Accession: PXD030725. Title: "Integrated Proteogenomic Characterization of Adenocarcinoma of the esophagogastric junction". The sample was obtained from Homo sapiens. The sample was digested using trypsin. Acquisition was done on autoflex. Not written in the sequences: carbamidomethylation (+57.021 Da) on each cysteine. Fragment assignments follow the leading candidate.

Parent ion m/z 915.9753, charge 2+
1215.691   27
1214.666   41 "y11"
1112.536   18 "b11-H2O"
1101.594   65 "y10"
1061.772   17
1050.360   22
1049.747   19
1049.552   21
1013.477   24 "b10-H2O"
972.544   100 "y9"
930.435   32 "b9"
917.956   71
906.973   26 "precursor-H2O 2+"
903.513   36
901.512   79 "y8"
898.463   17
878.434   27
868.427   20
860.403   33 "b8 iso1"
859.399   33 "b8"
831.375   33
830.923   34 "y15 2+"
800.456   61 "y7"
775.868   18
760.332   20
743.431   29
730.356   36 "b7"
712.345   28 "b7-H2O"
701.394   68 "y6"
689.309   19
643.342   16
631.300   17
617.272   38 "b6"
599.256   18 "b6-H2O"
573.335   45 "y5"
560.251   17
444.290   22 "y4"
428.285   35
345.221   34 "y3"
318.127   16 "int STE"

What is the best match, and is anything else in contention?
AVSTEELEATVQEVLGR
Confidence: 99%
Runners-up: none

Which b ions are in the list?
b6, b7, b8 and b9.

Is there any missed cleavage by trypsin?
Missed sites: 0.